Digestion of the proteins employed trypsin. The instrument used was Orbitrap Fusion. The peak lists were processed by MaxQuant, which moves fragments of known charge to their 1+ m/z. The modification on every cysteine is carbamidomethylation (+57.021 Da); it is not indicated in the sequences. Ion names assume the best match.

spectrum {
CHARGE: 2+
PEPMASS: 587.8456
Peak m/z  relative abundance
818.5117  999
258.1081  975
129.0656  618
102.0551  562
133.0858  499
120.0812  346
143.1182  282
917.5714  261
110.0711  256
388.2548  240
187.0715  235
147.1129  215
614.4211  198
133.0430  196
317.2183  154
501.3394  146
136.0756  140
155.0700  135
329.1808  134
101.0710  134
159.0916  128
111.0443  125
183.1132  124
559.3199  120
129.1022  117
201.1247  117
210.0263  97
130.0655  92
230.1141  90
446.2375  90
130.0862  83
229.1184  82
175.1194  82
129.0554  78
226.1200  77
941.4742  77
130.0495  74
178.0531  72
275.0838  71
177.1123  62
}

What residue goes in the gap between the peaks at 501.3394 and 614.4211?
The gap equals 113.0817 and corresponds to leucine or isoleucine (L/I), which has a residue mass of 113.0841.

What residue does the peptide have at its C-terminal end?
K, that is, lysine.

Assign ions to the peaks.
818.5117 -> y8; 258.1081 -> b3; 129.0656 -> b2; 102.0551 -> Imm-E; 120.0812 -> Imm-F; 388.2548 -> y4; 187.0715 -> int(GE); 147.1129 -> y1; 614.4211 -> y6; 317.2183 -> y3; 501.3394 -> y5; 101.0710 -> a2; 129.1022 -> y1-H2O; 201.1247 -> int(EV-CO); 230.1141 -> a3; 130.0862 -> y1-NH3; 229.1184 -> int(EV)

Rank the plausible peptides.
AGEVGFIIAGIK
Estimated confidence: 99%

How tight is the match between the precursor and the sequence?
The computed m/z is 587.8452; the error is therefore +0.8 ppm.

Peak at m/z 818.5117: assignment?
Assignment for m/z 818.5117: y8, i.e. the last 8 residues (GFIIAGIK), charge 1+.

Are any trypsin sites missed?
Missed sites: 0.

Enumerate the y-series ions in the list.
y1, y3, y4, y5, y6 and y8.